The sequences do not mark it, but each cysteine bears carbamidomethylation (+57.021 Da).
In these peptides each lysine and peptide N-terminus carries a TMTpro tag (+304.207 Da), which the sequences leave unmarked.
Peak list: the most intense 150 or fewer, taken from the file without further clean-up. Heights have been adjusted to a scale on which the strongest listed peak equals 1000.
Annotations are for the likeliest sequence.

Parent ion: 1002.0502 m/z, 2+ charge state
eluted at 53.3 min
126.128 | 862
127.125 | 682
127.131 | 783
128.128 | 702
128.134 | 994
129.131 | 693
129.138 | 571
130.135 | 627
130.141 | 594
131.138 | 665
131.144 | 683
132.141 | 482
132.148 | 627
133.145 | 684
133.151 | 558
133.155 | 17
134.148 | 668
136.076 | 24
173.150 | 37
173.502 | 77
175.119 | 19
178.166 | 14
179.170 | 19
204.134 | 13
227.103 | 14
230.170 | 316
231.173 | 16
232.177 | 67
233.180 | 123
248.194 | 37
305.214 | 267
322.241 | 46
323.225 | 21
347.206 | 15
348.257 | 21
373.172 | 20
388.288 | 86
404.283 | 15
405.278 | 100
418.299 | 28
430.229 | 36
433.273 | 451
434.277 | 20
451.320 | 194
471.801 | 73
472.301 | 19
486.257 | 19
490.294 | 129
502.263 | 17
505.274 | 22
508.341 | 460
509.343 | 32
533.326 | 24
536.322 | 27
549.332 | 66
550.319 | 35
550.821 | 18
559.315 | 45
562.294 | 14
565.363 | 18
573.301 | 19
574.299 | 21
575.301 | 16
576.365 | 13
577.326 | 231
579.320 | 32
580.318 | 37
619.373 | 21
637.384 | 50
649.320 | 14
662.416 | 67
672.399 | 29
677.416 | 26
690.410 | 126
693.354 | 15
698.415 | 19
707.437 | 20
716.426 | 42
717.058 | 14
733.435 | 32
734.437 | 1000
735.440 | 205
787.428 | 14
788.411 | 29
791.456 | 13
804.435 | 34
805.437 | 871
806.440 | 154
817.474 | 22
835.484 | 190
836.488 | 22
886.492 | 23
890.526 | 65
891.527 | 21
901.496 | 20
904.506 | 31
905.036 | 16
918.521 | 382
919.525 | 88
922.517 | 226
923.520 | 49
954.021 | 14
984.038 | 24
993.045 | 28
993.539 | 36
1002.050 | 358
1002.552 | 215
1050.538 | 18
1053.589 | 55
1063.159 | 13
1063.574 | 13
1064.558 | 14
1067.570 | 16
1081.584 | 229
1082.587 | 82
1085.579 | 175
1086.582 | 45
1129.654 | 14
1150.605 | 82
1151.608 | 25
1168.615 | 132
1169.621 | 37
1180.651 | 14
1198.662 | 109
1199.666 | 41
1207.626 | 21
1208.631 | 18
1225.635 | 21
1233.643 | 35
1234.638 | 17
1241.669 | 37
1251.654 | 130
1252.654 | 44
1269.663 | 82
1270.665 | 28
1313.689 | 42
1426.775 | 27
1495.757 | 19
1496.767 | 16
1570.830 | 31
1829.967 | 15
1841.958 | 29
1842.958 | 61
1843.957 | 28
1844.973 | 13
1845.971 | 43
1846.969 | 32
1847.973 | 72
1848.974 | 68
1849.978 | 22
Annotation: y1+ +K 451.320, y2+ +G 508.341, y3+ +E 637.384, y4+ +P 734.437, y5+ +T 835.484, y6+ +S 922.517, y7+ +Y 1085.579, y8+ +I 1198.662, y9+ +D 1313.689, y10+ +L 1426.775, y12+ +GS 1570.830, b1+ +Q 433.273, b2+ +G 490.294, b3+ +S 577.326, b4+ +L 690.410, b5+ +D 805.437, b6+ +I 918.521, b7+ +Y 1081.584, b8+ +S 1168.615, b9+ +T 1269.663, b11+ +PE 1495.757, y3-H2O+ 619.373, y4-H2O+ 716.426, y5-H2O+ 817.474, y6-H2O+ 904.506, y7-H2O+ 1067.570, y8-H2O+ 1180.651, b3-H2O+ 559.315, b4-H2O+ 672.399, b5-H2O+ 787.428, b5-NH3+ 788.411, b6-NH3+ 901.496, b7-H2O+ 1063.574, b7-NH3+ 1064.558, b8-H2O+ 1150.605, b9-H2O+ 1251.654, a1+ 405.278, a3+ 549.332, a4+ 662.416, a6+ 890.526, a7+ 1053.589, a9+ 1241.669, precursor-H2O++ 993.045, precursor++ 1002.050, internal-PE 227.103, internal-GSLD 373.172, imm(Y) 136.076, intact tag 305.214, reporter ion 126.128, reporter ion 127.125, reporter ion 127.131, reporter ion 128.128, reporter ion 128.134, reporter ion 129.131, reporter ion 129.138, reporter ion 130.135, reporter ion 130.141, reporter ion 131.138, reporter ion 131.144, reporter ion 132.141, reporter ion 132.148, reporter ion 133.145, reporter ion 133.151, reporter ion 133.155, reporter ion 134.148, b1+ M+1 434.277, y2+ M+1 509.343, y4+ M+1 735.440, b5+ M+1 806.440, y5+ M+1 836.488, a6+ M+1 891.527, b6+ M+1 919.525, y6+ M+1 923.520, precursor-H2O++ M+1 993.539, precursor++ M+1 1002.552, b7+ M+1 1082.587, y7+ M+1 1086.582, b8-H2O+ M+1 1151.608, b8+ M+1 1169.621, y8+ M+1 1199.666, b9-H2O+ M+1 1252.654, b9+ M+1 1270.665, b11+ M+1 1496.767
Best hit: QGSLDIYSTPEGK - 99%
Theoretical neutral mass: 2002.0868 Da
Matched intensity: 89%
Cleavages seen: 12 of 12
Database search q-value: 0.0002
From protein: SHC-transforming protein 3 (Shc3, O70143)
Organism: Rattus norvegicus
Neutral mass: 2002.086 Da
Residues the ladder does not order: none

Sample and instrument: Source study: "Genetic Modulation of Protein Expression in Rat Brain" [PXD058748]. The sample was prepared from Rattus norvegicus. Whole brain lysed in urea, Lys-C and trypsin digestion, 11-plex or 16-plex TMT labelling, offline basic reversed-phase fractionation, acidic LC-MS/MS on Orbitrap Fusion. Conditions of this sample: material: whole brain. Proteolysis was carried out with trypsin. Run on Orbitrap Fusion, fragmented with HCD.